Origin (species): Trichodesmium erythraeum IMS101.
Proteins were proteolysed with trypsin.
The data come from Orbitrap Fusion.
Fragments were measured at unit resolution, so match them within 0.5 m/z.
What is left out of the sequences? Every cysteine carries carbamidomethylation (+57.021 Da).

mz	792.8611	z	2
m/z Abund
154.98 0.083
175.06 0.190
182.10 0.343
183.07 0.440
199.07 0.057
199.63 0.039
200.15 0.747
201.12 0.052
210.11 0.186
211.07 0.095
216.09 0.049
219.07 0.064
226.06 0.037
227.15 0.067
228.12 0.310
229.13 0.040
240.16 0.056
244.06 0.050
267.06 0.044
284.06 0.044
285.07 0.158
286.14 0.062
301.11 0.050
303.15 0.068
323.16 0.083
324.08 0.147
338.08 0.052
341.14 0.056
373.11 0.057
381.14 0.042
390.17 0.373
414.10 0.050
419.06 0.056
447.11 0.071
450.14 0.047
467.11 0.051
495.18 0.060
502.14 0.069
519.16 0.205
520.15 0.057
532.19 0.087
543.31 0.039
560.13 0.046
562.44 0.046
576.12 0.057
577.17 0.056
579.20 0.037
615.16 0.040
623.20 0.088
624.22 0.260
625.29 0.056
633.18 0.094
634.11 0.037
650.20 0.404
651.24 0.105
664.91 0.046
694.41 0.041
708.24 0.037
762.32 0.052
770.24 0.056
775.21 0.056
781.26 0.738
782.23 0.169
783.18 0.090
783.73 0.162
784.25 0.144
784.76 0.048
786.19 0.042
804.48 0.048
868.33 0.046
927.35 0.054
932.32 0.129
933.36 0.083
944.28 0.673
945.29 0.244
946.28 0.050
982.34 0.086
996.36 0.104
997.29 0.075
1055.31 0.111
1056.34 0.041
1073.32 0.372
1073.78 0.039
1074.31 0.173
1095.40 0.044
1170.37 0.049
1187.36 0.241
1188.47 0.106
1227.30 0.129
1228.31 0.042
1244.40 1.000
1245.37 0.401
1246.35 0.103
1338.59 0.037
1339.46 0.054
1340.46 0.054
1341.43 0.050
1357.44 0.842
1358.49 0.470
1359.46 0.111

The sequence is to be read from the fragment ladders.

The precursor appears at m/z 792.8611 with charge 2+; its neutral mass is 1583.708 Da.

With water plus a proton (19.018) as the starting point, the y ladder from the C-terminus reads:
y1 175.06: +156.04 = R
y2 303.15: +128.09 = K/Q
y3 390.17: +87.02 = S
y4 519.16: +128.99 = E
y5 650.20: +131.04 = M
y6 781.26: +131.06 = M
y7 944.28: +163.02 = Y
y8 1073.32: +129.04 = E
y9 1187.36: +114.04 = N
y10 1244.40: +57.04 = G
y11 1357.44: +113.04 = L/I
Mass difference, last y ion to MH+: 227.27 = possibly A + R, or K/Q + V, or L/I + N

b fragments, read from the N-terminus, starting with one proton (1.007):
b2 228.12: +227.11 = possibly A + R, or K/Q + V, or L/I + N
b3 341.14: +113.02 = L/I

Putting the steps together: <227.11>LGNEYMMES(K/Q)R. This is not a full sequence. Read L as L or I.

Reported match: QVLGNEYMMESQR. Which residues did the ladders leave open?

227.11: QV, 227.127 by calculation
Its calculated mass is 1583.707 Da, and the precursor gives 1583.708.

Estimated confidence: very high, 99%
Peak labels:
175.06	y1 +R
303.15	y2 +Q
390.17	y3 +S
519.16	y4 +E
650.20	y5 +M
781.26	y6 +M
944.28	y7 +Y
1073.32	y8 +E
1187.36	y9 +N
1244.40	y10 +G
1357.44	y11 +L
228.12	b2 +QV
341.14	b3 +L
285.07	y2-H2O
373.11	y3-NH3
502.14	y4-NH3
633.18	y5-NH3
927.35	y7-NH3
1055.31	y8-H2O
1170.37	y9-NH3
1227.30	y10-NH3
1339.46	y11-H2O
210.11	b2-H2O
323.16	b3-H2O
324.08	b3-NH3
381.14	b4-NH3
495.18	b5-NH3
623.20	b6-H2O
624.22	b6-NH3
200.15	a2
783.73	precursor-H2O 2+
520.15	y4 13C
625.29	b6-NH3 13C
634.11	y5-NH3 13C
651.24	y5 13C
782.23	y6 13C
945.29	y7 13C
1188.47	y9 13C
1228.31	y10-NH3 13C
1245.37	y10 13C
1358.49	y11 13C